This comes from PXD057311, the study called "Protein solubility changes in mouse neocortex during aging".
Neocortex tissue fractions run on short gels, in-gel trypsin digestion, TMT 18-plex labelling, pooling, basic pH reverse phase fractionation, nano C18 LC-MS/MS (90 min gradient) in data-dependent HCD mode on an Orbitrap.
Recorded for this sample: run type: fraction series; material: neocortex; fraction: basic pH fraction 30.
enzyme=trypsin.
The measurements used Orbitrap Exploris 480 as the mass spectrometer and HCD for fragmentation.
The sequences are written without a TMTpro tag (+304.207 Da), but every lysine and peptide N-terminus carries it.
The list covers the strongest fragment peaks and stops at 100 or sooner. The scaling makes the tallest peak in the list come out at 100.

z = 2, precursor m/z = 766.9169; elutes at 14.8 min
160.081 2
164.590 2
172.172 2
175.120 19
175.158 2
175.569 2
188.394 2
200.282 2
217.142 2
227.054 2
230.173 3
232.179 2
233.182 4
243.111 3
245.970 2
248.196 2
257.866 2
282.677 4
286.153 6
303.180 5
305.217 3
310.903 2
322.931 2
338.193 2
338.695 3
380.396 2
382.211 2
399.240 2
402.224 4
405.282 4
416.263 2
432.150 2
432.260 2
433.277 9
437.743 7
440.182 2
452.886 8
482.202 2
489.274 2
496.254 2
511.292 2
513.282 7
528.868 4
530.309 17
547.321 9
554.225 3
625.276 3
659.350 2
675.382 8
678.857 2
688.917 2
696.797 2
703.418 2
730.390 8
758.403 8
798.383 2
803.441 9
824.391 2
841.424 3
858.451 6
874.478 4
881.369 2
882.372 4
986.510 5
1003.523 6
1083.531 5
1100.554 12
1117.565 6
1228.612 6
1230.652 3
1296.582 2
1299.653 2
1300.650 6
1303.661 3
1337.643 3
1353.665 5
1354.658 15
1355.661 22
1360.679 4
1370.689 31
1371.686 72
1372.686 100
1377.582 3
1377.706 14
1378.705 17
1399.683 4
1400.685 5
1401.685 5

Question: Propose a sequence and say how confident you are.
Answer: QNQQAENLQR (99%)

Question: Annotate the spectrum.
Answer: 175.120 = y1; 530.309 = y4; 1100.554 = y9; 547.321 = b2; 433.277 = b1; 803.441 = b4; 758.403 = parent-17^2; 730.390 = y6; 675.382 = b3; 513.282 = y4-17; 286.153 = y2-17; 1003.523 = b6; 858.451 = y7; 1117.565 = b7; 986.510 = y8; 1083.531 = y9-17; 303.180 = y2; 874.478 = b5; 405.282 = a1; 305.217 = tag ion; 1230.652 = b8; 841.424 = y7-17; 659.350 = y5; 399.240 = y3-17; 416.263 = y3

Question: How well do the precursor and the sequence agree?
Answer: The expected m/z is 766.9087, making the error +10.8 ppm.

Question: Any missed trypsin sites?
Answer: Missed cleavages: none.

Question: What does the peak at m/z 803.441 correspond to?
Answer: Ion: b4. m/z: 803.441. Corresponds to the first 4 residues (QNQQ), charge 1+.